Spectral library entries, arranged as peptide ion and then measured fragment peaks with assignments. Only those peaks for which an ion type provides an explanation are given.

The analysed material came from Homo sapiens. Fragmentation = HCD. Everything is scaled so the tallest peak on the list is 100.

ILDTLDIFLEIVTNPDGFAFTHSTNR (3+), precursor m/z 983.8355
1564.714 (33) y14
1463.661 (36) y13
1353.645 (13) y24-NH3^2+
1349.612 (100) y12
1197.570 (27) y21^2+
1137.545 (58) y10
1083.514 (22) y19^2+
931.511 (13) b8
913.495 (10) b8-H2O
862.424 (37) y7
832.399 (11) y15^2+
783.367 (15) y14^2+ isotope
782.859 (14) y14^2+
715.345 (29) y6
675.317 (44) y12^2+
671.360 (32) b6
653.351 (14) b6-H2O
614.305 (24) y5
538.321 (10) b5-H2O
489.270 (12) internal LDIF
477.240 (11) y4
445.193 (27) internal DTLD
443.249 (38) b4
425.238 (15) b4-H2O
390.201 (14) internal FLE
376.185 (10) internal DIF
374.240 (8) internal IFL
356.218 (10) internal LEI
342.201 (28) b3
330.166 (31) internal LDT
312.156 (28) internal LDT-H2O
261.159 (13) internal IF
243.132 (16) internal LE
233.164 (9) internal IF-CO
229.118 (17) internal LD
227.174 (28) b2
217.082 (30) internal DT
215.138 (9) internal TL
213.159 (11) internal IV
201.123 (8) internal VT
199.180 (55) a2
187.145 (9) internal TL-CO
185.164 (9) internal IV-CO
175.119 (11) y1
120.081 (71) imm(F)
110.072 (10) imm(H)
Reliability: near certain, 99%